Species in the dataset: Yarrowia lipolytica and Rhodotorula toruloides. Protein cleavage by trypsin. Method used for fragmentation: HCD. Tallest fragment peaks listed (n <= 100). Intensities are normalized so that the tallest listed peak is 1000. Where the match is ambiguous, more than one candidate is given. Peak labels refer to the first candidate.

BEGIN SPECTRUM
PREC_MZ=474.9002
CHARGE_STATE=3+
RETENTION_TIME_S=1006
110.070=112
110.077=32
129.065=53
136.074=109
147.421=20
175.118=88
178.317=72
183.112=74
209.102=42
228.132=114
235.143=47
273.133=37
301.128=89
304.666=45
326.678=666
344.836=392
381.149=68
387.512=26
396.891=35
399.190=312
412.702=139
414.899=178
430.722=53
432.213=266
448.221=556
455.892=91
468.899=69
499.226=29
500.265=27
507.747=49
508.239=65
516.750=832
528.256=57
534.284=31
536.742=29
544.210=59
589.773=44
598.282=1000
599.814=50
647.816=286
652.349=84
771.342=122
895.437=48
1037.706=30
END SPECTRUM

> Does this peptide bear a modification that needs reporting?
No, none.

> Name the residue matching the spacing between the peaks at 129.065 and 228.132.
Observed 99.067, residue mass 99.068, matched to valine (V).

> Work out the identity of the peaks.
110.070 [imm H], 129.065 [b2], 136.074 [imm Y], 175.118 [y1], 209.102 [internal-HA], 228.132 [b3], 273.133 [internal-YH-CO], 301.128 [internal-YH], 326.678 [y5++], 381.149 [internal-HAGD], 399.190 [y10+++], 412.702 [y7++], 432.213 [y11+++], 448.221 [y8++], 455.892 [y12+++], 468.899 [precursor-H2O+++], 507.747 [y9-H2O++], 508.239 [y9-NH3++], 516.750 [y9++], 528.256 [b5], 589.773 [y10-NH3++], 598.282 [y10++], 647.816 [y11++], 652.349 [y5], 771.342 [b8], 895.437 [y8]

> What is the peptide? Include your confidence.
GAVYHAGDTGYRR (99%)